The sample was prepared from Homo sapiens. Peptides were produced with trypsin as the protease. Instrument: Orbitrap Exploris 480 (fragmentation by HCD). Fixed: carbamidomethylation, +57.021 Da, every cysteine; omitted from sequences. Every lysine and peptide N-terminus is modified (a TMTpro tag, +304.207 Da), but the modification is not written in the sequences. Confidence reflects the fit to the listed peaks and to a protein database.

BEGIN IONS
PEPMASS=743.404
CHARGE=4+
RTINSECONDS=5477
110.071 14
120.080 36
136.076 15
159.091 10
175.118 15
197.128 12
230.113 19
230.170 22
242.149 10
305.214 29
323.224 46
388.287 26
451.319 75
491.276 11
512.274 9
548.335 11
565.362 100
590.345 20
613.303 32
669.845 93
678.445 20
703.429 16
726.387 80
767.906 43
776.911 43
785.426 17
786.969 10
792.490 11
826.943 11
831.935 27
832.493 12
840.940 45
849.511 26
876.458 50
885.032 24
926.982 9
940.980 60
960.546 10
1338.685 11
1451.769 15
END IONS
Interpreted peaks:
y1 +K 451.319
y2 +N 565.362
y3 +I 678.445
y4 +N 792.490
y5 +G 849.511
b7++ 613.303
b8 +L 1338.685
b8++ 669.845
b9 +L 1451.769
b9++ 726.387
b10++ +T 776.911
b11++ +Q 840.940
b12++ +A 876.458
b13++ +E 940.980
y2-NH3 548.335
y6-NH3 960.546
b10-H2O++ 767.906
b11-H2O++ 831.935
TQ internal 230.113
IQ internal 242.149
immonium Y 136.076
tag ion 305.214
Putative peptide: ERDVYEELLTQAEIQGNINK
Certainty: confident, 99%
Modifications: only the fixed ones
Chemical formula: C117[13C]14H214N30[15N]4O43
Matched intensity: 72%
Source protein: Ras GTPase-activating-like protein IQGAP1 (IQGAP1, P46940)
Position in protein: 283-302
Order not shown by the fragments: E1-E7, I14-Q15